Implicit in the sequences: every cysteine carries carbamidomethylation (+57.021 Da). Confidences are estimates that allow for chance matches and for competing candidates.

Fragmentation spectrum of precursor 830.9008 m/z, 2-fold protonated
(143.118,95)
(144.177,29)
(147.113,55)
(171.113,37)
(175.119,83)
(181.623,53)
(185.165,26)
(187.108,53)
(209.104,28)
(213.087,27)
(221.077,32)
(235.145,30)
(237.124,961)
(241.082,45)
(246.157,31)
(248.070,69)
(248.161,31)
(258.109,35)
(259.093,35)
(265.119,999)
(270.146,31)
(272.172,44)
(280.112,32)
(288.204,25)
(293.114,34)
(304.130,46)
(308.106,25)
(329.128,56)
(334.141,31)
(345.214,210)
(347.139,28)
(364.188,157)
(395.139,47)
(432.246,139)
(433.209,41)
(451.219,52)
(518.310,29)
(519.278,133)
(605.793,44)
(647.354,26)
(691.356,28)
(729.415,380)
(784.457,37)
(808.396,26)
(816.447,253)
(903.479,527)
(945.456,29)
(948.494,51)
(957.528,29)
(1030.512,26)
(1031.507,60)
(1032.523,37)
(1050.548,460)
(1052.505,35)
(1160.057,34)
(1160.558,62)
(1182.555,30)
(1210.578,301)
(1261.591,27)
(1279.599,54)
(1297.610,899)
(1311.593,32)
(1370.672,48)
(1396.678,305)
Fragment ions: 147.113 is y_1 +K | 248.161 is y_2 +T | 345.214 is y_3 +P | 432.246 is y_4 +S | 519.278 is y_5 +S | 729.415 is y_7 +PL | 816.447 is y_8 +S | 903.479 is y_9 +S | 1050.548 is y_10 +F | 1210.578 is y_11 +C | 605.793 is y_11^2+ | 1297.610 is y_12 +S | 1396.678 is y_13 +V | 265.119 is b_2 +TY | 364.188 is b_3 +V | 451.219 is b_4 +S | 1279.599 is y_12-H2O | 433.209 is b_4-H2O | 237.124 is a_2 | 187.108 is int. VS | 248.070 is int. SC | 280.112 is int. CF-CO | 308.106 is int. CF | 329.128 is int. VSC-H2O | 347.139 is int. VSC | 395.139 is int. SCF
Likeliest peptide: TYVSCFSSPLSSPTK (secure)
Mods: only the fixed ones
Mass error: +3.4 ppm
Matched intensity: 81%
Observed mass: 1659.787 Da

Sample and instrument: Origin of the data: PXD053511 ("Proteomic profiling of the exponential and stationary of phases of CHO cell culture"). Sample organism: Cricetulus griseus. Protein cleavage by trypsin. The fragmentation method was HCD, and the measurements were made on Orbitrap Eclipse.